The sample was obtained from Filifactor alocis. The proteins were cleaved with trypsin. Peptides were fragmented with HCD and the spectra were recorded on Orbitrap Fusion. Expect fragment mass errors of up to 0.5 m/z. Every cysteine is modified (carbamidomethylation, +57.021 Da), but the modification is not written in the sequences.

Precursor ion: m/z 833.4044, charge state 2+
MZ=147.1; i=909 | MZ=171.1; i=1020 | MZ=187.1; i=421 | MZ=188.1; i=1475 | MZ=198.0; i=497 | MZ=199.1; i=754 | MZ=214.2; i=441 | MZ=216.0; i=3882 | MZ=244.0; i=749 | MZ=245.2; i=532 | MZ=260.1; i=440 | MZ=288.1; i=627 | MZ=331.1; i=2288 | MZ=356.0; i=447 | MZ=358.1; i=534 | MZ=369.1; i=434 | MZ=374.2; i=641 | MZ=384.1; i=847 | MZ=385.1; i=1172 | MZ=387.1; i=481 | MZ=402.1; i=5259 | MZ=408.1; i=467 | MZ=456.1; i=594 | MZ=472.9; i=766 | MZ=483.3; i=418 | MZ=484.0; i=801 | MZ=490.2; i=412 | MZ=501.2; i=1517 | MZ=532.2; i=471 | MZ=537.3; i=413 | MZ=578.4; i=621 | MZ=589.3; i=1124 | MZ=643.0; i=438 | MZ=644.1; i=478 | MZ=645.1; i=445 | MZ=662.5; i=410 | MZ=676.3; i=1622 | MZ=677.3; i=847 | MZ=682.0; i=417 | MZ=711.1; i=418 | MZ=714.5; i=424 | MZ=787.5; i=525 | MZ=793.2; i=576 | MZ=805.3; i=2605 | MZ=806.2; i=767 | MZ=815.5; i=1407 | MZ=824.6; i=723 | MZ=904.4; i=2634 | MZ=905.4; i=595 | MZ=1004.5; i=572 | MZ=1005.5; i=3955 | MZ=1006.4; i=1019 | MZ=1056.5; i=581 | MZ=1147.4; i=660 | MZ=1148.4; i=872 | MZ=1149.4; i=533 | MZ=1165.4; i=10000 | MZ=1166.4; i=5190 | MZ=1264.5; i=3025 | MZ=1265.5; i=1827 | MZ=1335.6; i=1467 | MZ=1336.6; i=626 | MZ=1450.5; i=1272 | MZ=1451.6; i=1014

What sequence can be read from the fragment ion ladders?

Taking the precursor at m/z 833.4044 with its charge of 2+, we get a neutral mass of 1664.794 Da.

y fragments, read from the C-terminus, starting with one water and one proton (19.018):
y1 147.1: +128.1 = K/Q
y2 260.1: +113.0 = L/I
y? 589.3: +329.2 = unidentified residues
y? 676.3: +87.0 = S
y? 805.3: +129.0 = E
y? 904.4: +99.1 = V
y? 1005.5: +101.1 = T
y? 1165.4: +159.9 = C(+57.02)
y? 1264.5: +99.1 = V
y? 1335.6: +71.1 = A
y? 1450.5: +114.9 = D
Spacing between the final y ion and MH+: 215.3 = possibly K/Q + S, or N + T

b series, N-terminal residue first, counted from a proton (1.007):
b2 216.0: +215.0 = possibly K/Q + S, or N + T
b3 331.1: +115.1 = D
b4 402.1: +71.0 = A
b5 501.2: +99.1 = V

That gives [215.0]DAVCTVES[329.2]L(K/Q); these steps do not settle the rest. Read L as L or I.

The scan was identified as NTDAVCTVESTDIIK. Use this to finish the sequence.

The gap of 215.0 is NT, calculated 215.091.
The gap of 329.2 is TDI, calculated 329.159.
Calculated mass 1664.793 Da; observed 1664.794 Da.

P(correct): 99%
Marked peaks:
ion	m/z
y1	147.1
a2	188.1
b2-H2O	198.0
b2-NH3	199.1
b2	216.0
y2	260.1
b3	331.1
a4	374.2
b4-H2O	384.1
b4-NH3	385.1
b4	402.1
b5-H2O	483.3
b5-NH3	484.0
b5	501.2
y5	589.3
b6-H2O	643.0
b6-NH3	644.1
y6	676.3
y6 iso1	677.3
y7-H2O	787.5
y7	805.3
y7 iso1	806.2
precursor-H2O++	824.6
y8	904.4
y8 iso1	905.4
y9	1005.5
y9 iso1	1006.4
y10-NH3	1148.4
y10-NH3 iso1	1149.4
y10	1165.4
y10 iso1	1166.4
y11	1264.5
y11 iso1	1265.5
y12	1335.6
y12 iso1	1336.6
y13	1450.5
y13 iso1	1451.6